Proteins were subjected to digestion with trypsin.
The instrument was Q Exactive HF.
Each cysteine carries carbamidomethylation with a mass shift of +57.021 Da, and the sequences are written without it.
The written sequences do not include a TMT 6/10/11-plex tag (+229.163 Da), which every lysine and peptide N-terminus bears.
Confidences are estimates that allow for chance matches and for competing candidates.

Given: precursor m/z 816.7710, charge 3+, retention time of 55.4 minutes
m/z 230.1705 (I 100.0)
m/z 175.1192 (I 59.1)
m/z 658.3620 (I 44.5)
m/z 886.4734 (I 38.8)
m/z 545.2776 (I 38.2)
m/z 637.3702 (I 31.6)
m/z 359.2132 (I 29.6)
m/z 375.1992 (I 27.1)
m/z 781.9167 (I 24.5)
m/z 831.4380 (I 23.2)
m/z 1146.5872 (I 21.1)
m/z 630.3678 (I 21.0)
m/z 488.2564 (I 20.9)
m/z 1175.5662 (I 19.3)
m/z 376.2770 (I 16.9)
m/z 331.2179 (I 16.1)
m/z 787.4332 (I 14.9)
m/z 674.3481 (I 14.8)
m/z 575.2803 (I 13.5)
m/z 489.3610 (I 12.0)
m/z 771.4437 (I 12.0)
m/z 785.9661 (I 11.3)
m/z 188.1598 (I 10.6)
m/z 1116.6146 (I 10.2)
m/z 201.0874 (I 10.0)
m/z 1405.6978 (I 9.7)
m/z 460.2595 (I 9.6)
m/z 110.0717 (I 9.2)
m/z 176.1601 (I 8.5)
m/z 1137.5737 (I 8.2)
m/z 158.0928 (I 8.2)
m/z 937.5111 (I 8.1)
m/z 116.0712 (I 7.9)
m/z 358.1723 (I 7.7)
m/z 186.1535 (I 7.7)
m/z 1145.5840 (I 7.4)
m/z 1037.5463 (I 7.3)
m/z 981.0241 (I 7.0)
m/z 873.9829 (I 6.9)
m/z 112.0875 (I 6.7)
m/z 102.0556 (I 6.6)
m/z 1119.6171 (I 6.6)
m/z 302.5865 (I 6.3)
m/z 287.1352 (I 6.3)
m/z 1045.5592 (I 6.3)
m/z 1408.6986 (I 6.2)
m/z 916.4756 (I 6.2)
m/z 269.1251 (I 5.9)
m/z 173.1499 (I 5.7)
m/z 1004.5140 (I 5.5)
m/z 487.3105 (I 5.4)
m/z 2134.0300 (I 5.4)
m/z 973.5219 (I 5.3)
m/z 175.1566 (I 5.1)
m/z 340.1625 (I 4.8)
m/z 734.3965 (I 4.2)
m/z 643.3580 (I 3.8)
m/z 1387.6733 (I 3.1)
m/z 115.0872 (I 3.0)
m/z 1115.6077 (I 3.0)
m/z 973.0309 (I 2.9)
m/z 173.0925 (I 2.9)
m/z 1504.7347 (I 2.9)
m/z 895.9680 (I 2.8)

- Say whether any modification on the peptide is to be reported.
  No, none.

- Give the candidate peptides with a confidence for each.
  EEGIIDSSDKEIVAEAER
Conf.: confident, 99%
Not ruled out: none in contention

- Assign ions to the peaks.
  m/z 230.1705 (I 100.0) cleaved tag
m/z 175.1192 (I 59.1) y_1+
m/z 658.3620 (I 44.5) b_4+
m/z 886.4734 (I 38.8) b_6+
m/z 545.2776 (I 38.2) b_3+
m/z 637.3702 (I 31.6) y_9++
m/z 359.2132 (I 29.6) b_1+
m/z 375.1992 (I 27.1) y_3+
m/z 781.9167 (I 24.5) y_12++
m/z 831.4380 (I 23.2) b_11++
m/z 1146.5872 (I 21.1) ?
m/z 630.3678 (I 21.0) a_4+
m/z 488.2564 (I 20.9) b_2+
m/z 1175.5662 (I 19.3) b_9+
m/z 376.2770 (I 16.9) ?
m/z 331.2179 (I 16.1) a_1+
m/z 787.4332 (I 14.9) y_7+
m/z 674.3481 (I 14.8) y_6+
m/z 575.2803 (I 13.5) y_5+
m/z 489.3610 (I 12.0) ?
m/z 771.4437 (I 12.0) b_5+
m/z 785.9661 (I 11.3) ?
m/z 188.1598 (I 10.6) ?
m/z 1116.6146 (I 10.2) ?
m/z 201.0874 (I 10.0) int. AE
m/z 1405.6978 (I 9.7) ?
m/z 460.2595 (I 9.6) a_2+
m/z 110.0717 (I 9.2) ?
m/z 176.1601 (I 8.5) ?
m/z 1137.5737 (I 8.2) ?
m/z 158.0928 (I 8.2) y_1-NH3+
m/z 937.5111 (I 8.1) b_13++
m/z 116.0712 (I 7.9) ?
m/z 358.1723 (I 7.7) y_3-NH3+
m/z 186.1535 (I 7.7) ?
m/z 1145.5840 (I 7.4) ?
m/z 1037.5463 (I 7.3) b_15++
m/z 981.0241 (I 7.0) y_16++
m/z 873.9829 (I 6.9) ?
m/z 112.0875 (I 6.7) Imm-R-NH3
m/z 102.0556 (I 6.6) Imm-E
m/z 1119.6171 (I 6.6) ?
m/z 302.5865 (I 6.3) ?
m/z 287.1352 (I 6.3) y_2-NH3+
m/z 1045.5592 (I 6.3) ?
m/z 1408.6986 (I 6.2) ?
m/z 916.4756 (I 6.2) y_8+
m/z 269.1251 (I 5.9) ?
m/z 173.1499 (I 5.7) ?
m/z 1004.5140 (I 5.5) ?
m/z 487.3105 (I 5.4) int. KE
m/z 2134.0300 (I 5.4) ?
m/z 973.5219 (I 5.3) ?
m/z 175.1566 (I 5.1) ?
m/z 340.1625 (I 4.8) ?
m/z 734.3965 (I 4.2) ?
m/z 643.3580 (I 3.8) ?
m/z 1387.6733 (I 3.1) ?
m/z 115.0872 (I 3.0) ?
m/z 1115.6077 (I 3.0) ?
m/z 973.0309 (I 2.9) b_14++
m/z 173.0925 (I 2.9) int. AE-CO
m/z 1504.7347 (I 2.9) ?
m/z 895.9680 (I 2.8) y_14++